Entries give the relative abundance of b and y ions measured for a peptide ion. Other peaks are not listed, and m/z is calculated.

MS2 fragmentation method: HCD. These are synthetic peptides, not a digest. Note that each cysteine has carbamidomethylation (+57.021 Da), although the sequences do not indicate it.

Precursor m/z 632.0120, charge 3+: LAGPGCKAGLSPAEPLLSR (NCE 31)
175.119 <43> y1
185.128 <166> b2
242.150 <73> b3
262.151 <65> y2
293.190 <173> y5^2
375.235 <87> y3
441.756 <418> y8^2
485.272 <66> y9^2
488.319 <79> y4
506.766 <18> b11^2
555.292 <17> b12^2
556.255 <26> b6
585.372 <1000> y5
590.811 <7> b13^2
669.891 <15> y13^2
684.350 <54> b7
714.414 <250> y6
749.906 <9> y14^2
755.387 <27> b8
778.417 <24> y15^2
785.452 <248> y7
812.408 <66> b9
826.943 <86> y16^2
855.454 <224> y17^2
882.504 <527> y8
890.972 <91> y18^2
925.492 <82> b10
969.536 <125> y9
1012.524 <121> b11
1082.620 <15> y10
1139.642 <50> y11
1180.614 <14> b13
1210.679 <52> y12
1309.657 <7> b14
1338.774 <7> y13

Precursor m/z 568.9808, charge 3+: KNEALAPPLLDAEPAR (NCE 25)
172.108 <4> y3^2
175.119 <17> y1
243.145 <7> b2
246.156 <3> y2
272.148 <5> y5^2
278.658 <2> b5^2
314.177 <29> b6^2
329.661 <8> y6^2
343.209 <225> y3
362.703 <469> b7^2
372.188 <7> b3
386.203 <89> y7^2
411.229 <272> b8^2
443.225 <24> b4
467.771 <92> b9^2
472.251 <177> y4
491.272 <55> y9^2
524.313 <63> b10^2
539.798 <1000> y10^2
543.289 <326> y5
556.309 <122> b5
575.317 <36> y11^2
581.827 <43> b11^2
617.346 <33> b12^2
627.346 <913> b6
658.315 <783> y6
681.867 <14> b13^2
724.399 <100> b7
771.400 <425> y7
821.452 <7> b8
884.484 <96> y8
934.536 <426> b9
981.536 <188> y9
1047.620 <26> b10
1078.589 <19> y10
1149.626 <2> y11
1162.647 <10> b11
1233.684 <3> b12

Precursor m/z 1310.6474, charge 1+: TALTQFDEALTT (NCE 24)
173.092 <6> b2
221.113 <3> y2
286.176 <37> b3
334.197 <4> y3
387.224 <42> b4
405.234 <3> y4
515.282 <120> b5
534.277 <9> y5
649.304 <18> y6
662.351 <210> b6
777.378 <242> b7
796.372 <85> y7
906.420 <411> b8
924.431 <67> y8
977.457 <1000> b9
1025.479 <51> y9
1090.542 <804> b10
1138.563 <34> y10
1191.589 <452> b11

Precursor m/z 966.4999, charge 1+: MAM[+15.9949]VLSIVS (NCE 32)
203.085 <50> b2
205.118 <21> y2
350.120 <1000> b3
449.189 <569> b4
562.273 <184> b5
649.305 <122> b6
762.389 <16> b7
861.457 <17> b8

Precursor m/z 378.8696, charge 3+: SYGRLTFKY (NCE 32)
182.081 <1000> y1
251.103 <101> b2
310.176 <531> y2
442.753 <757> y7^2
457.245 <49> y3
464.225 <104> b4
524.285 <79> y8^2
558.292 <114> y4
671.376 <26> y5
678.357 <54> b6
825.425 <35> b7
884.499 <135> y7

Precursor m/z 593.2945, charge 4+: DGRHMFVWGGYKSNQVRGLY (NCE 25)
182.081 <210> y1
295.165 <30> y2
299.132 <77> b5^2
372.666 <532> b6^2
422.200 <560> b7^2
466.216 <63> b4
508.288 <18> y4
509.928 <207> y13^3
515.240 <196> b8^2
542.951 <46> y14^3
543.751 <67> b9^2
572.261 <25> b10^2
597.256 <81> b5
607.356 <36> y5
614.328 <31> y10^2
642.838 <132> y11^2
671.349 <782> y12^2
744.325 <124> b6
764.389 <1000> y13^2
813.923 <216> y14^2
843.393 <227> b7
887.457 <29> y15^2
936.490 <39> y8

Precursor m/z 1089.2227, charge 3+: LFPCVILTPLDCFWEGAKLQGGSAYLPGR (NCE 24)
175.119 <36> y1
261.160 <503> b2
329.193 <313> y3
358.213 <60> b3
518.243 <95> b4
559.801 <43> y11^2
617.312 <515> b5
659.367 <51> y13^2
730.396 <520> b6
843.480 <284> b7
877.453 <129> y9
918.973 <65> y17^2
944.527 <265> b8
998.989 <109> y18^2
1005.511 <125> y10
1118.595 <86> y11
1161.570 <1000> y21^2
1212.094 <562> y22^2
1268.636 <367> y23^2
1325.178 <329> y24^2
1331.164 <86> b24^2
1374.713 <119> y25^2
1374.749 <119> y14
1412.695 <96> b25^2
1503.791 <489> y15

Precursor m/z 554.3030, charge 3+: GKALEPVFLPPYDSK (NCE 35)
147.113 <207> y1
186.124 <67> b2
234.145 <179> y2
257.161 <21> b3
298.674 <46> b6^2
348.208 <33> b7^2
349.172 <57> y3
353.674 <321> y6^2
370.245 <26> b4
421.742 <35> b8^2
499.287 <165> b5
512.235 <73> y4
596.340 <99> b6
609.288 <350> y5
695.409 <320> b7
706.341 <1000> y6
819.425 <78> y7
842.477 <287> b8
955.561 <44> b9
966.493 <36> y8

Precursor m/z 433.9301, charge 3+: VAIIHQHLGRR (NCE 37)
171.113 <372> b2
175.119 <865> y1
284.197 <68> b3
319.696 <110> y5^2
383.725 <279> y6^2
388.242 <93> y3
452.255 <1000> y7^2
501.326 <85> y4
508.797 <947> y8^2
563.336 <63> b10^2
565.339 <566> y9^2
600.857 <687> y10^2
638.385 <215> y5
766.443 <132> y6
903.502 <54> y7

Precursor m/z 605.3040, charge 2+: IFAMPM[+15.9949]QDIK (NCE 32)
147.113 <67> y1
260.197 <128> y2
261.160 <1000> b2
332.197 <760> b3
374.189 <119> y6^2
375.224 <27> y3
439.709 <52> y7^2
463.237 <9> b4
503.282 <54> y4
548.762 <11> y9^2
650.318 <35> y5
747.371 <959> y6
878.411 <200> y7
949.448 <579> y8
1063.495 <5> b9
1096.517 <109> y9

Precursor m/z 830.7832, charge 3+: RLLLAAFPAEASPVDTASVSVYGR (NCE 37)
175.119 <117> y1
232.140 <68> y2
319.721 <21> b6^2
383.277 <22> b3
393.255 <68> b7^2
395.204 <163> y3
441.782 <93> b8^2
477.300 <28> b9^2
494.272 <58> y4
496.361 <48> b4
541.821 <23> b10^2
567.398 <103> b5
581.304 <254> y5
625.822 <35> y12^2
638.435 <429> b6
680.373 <99> y6
767.405 <328> y7
785.503 <1000> b7
838.442 <214> y8
882.556 <13> b8
939.489 <348> y9
953.593 <172> b9
1054.516 <364> y10
1082.636 <212> b10
1153.585 <151> y11
1240.705 <188> b12
1250.638 <475> y12
1337.670 <93> y13
1408.707 <42> y14
1537.749 <14> y15

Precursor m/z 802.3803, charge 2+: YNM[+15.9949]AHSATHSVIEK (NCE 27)
276.155 <542> y2
389.239 <541> y3
425.149 <252> b3
496.186 <255> b4
558.730 <439> b10^2
575.340 <354> y5
608.264 <484> b11^2
633.245 <398> b5
663.827 <339> y12^2
664.806 <531> b12^2
712.399 <226> y6
720.849 <383> y13^2
729.328 <1000> b13^2
884.484 <289> y8
971.516 <639> y9
1108.575 <540> y10
1179.612 <299> y11
1215.521 <520> b11
1328.605 <461> b12